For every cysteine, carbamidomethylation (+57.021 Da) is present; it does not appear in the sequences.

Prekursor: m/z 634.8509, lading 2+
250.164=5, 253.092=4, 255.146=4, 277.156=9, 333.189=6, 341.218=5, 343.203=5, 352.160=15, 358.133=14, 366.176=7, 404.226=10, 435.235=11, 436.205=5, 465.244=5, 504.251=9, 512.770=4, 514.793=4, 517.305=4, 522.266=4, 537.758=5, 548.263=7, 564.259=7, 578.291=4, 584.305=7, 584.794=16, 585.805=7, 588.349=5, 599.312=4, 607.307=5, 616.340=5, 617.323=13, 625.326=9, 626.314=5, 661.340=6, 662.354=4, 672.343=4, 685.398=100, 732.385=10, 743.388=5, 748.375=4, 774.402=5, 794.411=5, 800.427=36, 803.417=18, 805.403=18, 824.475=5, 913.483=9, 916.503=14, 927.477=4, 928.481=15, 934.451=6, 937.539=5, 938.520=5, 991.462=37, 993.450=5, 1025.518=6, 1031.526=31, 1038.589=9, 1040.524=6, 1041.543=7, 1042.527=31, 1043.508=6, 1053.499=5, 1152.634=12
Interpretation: LLNQDPALASAR (prob. 0.99)
PTMs: none; Precursor mass error: -0.9 ppm; Intensity explained: 36%; Cleavages seen: 8 of 11; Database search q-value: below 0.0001
Annotation: y3 = 333.189 | y4 = 404.226 | y5 = 517.305 | y6 = 588.349 | y7 = 685.398 | y7 2+ = 343.203 | y8 = 800.427 | y9 = 928.481 | y10 = 1042.527 | b3 = 341.218 | b5 = 584.305 | int(NQD) = 358.133

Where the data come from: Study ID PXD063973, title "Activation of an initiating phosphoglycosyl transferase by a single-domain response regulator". Organism: Myxococcus xanthus DK 1622. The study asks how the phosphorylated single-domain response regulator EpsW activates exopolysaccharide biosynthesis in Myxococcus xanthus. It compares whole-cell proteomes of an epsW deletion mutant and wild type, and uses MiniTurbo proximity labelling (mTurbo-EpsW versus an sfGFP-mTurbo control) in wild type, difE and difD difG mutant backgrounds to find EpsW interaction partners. Recorded for this sample: strain: DK1622 background; material: cells. Peptides were generated by digestion with trypsin. The spectra come from Orbitrap Exploris 480, and fragmentation was by HCD.